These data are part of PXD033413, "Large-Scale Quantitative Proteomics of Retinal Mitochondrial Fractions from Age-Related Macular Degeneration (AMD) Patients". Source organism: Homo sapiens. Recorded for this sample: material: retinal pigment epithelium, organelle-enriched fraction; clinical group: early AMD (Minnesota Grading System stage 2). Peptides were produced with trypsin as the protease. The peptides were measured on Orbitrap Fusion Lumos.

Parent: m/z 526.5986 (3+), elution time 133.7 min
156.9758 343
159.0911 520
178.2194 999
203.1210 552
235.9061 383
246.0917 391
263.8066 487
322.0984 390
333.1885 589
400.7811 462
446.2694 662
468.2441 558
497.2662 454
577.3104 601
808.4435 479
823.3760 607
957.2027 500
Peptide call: M(ox)VGVPAALDMMLTGR, 80% / MVGVPAALDM(ox)MLTGR, 5%
These differ only in where the modification sits.
Protein match: Trifunctional enzyme subunit alpha, mitochondrial (HADHA, P40939); Position in protein: 191-205; Species: Homo sapiens
Fragment matches (best match):
333.19,y3
446.27,y4
468.24,internal PAALD
577.31,y5
823.38,y7